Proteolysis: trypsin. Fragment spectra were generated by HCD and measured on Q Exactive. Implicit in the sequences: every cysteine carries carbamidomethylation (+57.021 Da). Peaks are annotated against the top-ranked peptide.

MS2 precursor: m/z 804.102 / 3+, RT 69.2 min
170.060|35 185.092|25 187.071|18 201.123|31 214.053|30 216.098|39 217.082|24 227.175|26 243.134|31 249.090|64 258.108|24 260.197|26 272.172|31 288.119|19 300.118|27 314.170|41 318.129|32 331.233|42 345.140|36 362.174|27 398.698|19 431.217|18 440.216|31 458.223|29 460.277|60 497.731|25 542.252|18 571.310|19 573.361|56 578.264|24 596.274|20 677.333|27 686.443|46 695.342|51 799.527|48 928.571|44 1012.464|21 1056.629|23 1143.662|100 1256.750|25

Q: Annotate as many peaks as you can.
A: 260.197 [y2 +LK], 331.233 [y3 +A], 460.277 [y4 +E], 573.361 [y5 +L], 686.443 [y6 +L], 799.527 [y7 +L], 928.571 [y8 +E], 1056.629 [y9 +Q], 1143.662 [y10 +S], 1256.750 [y11 +I], 249.090 [b2 +TM(+15.99)], 362.174 [b3 +L], 596.274 [b5 +SF], 695.342 [b6 +V], 1012.464 [b9 +TTD], 185.092 [b2-CH4SO], 578.264 [b5-H2O], 677.333 [b6-H2O], 187.071 [int DA], 201.123 [int LS], 216.098 [int SQ], 217.082 [int TD], 227.175 [int LL], 243.134 [int EL], 258.108 [int QE], 288.119 [int TDA], 300.118 [int TTD-H2O], 314.170 [int LEA], 318.129 [int TTD], 345.140 [int SQE], 458.223 [int ISQE]

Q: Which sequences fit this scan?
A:
* TM(+15.99)LSFVTTDAAISQELLLEALK [firm, 99%]

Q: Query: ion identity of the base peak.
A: m/z 1143.662: y10, the last 10 residues (SQELLLEALK), charge 1+.